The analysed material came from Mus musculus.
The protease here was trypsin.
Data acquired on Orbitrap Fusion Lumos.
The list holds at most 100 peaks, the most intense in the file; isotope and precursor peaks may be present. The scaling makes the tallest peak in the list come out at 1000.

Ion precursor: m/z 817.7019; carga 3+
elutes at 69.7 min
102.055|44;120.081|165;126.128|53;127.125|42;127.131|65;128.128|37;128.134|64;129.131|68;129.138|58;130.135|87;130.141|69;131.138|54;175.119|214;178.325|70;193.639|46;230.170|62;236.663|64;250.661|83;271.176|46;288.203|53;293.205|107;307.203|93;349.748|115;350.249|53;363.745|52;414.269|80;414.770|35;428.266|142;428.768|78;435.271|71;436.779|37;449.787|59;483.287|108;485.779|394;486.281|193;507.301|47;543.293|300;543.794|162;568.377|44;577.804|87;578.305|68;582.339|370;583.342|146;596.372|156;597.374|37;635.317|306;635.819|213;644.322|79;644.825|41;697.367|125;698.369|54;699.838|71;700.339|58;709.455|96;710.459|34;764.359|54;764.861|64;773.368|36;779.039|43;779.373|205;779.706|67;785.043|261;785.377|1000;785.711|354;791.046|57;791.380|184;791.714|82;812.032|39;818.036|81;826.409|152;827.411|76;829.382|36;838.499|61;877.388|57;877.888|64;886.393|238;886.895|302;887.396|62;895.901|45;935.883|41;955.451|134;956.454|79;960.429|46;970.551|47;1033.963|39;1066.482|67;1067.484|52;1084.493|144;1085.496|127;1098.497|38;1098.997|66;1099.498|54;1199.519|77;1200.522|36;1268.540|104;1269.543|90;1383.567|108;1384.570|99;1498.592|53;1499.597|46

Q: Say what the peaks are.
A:
m/z 175.119: y1
m/z 288.203: y2
m/z 435.271: y3
m/z 582.339: y4
m/z 697.367: y5
m/z 826.409: y6
m/z 955.451: y7
m/z 1084.493: y8
m/z 1199.519: y9
m/z 193.639: b1²⁺
m/z 250.661: b2²⁺
m/z 307.203: b3²⁺
m/z 363.745: b4²⁺
m/z 428.266: b5²⁺
m/z 970.551: b6
m/z 485.779: b6²⁺
m/z 543.293: b7²⁺
m/z 271.176: y2-NH3
m/z 1066.482: y8-H2O
m/z 1268.540: y10-H3PO4
m/z 1383.567: y11-H3PO4
m/z 1498.592: y12-H3PO4
m/z 483.287: b2-NH3
m/z 596.372: b3-NH3
m/z 709.455: b4-NH3
m/z 838.499: b5-NH3
m/z 577.804: b8-H3PO4²⁺
m/z 635.317: b9-H3PO4²⁺
m/z 699.838: b10-H3PO4²⁺
m/z 764.359: b11-H3PO4²⁺
m/z 886.393: b13-H3PO4²⁺
m/z 785.043: precursor-H3PO4³⁺
m/z 812.032: precursor-NH3³⁺
m/z 102.055: imm. E
m/z 120.081: imm. F
m/z 230.170: whole tag
m/z 126.128: tag reporter
m/z 127.125: tag reporter
m/z 127.131: tag reporter
m/z 128.128: tag reporter
m/z 128.134: tag reporter
m/z 129.131: tag reporter
m/z 129.138: tag reporter
m/z 130.135: tag reporter
m/z 130.141: tag reporter
m/z 131.138: tag reporter
m/z 428.768: b5²⁺ M+1
m/z 486.281: b6²⁺ M+1
m/z 543.794: b7²⁺ M+1
m/z 578.305: b8-H3PO4²⁺ M+1
m/z 583.342: y4 M+1
m/z 597.374: b3-NH3 M+1
m/z 635.819: b9-H3PO4²⁺ M+1
m/z 698.369: y5 M+1
m/z 700.339: b10-H3PO4²⁺ M+1
m/z 710.459: b4-NH3 M+1
m/z 764.861: b11-H3PO4²⁺ M+1
m/z 827.411: y6 M+1
m/z 886.895: b13-H3PO4²⁺ M+1
m/z 887.396: b13-H3PO4²⁺ M+2
m/z 956.454: y7 M+1
m/z 1067.484: y8-H2O M+1
m/z 1085.496: y8 M+1
m/z 1200.522: y9 M+1
m/z 1269.543: y10-H3PO4 M+1
m/z 1384.570: y11-H3PO4 M+1
m/z 1499.597: y12-H3PO4 M+1

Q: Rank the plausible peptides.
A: (tmt)-RNLLEDDS(ph)DEEEDFFLR [0.99]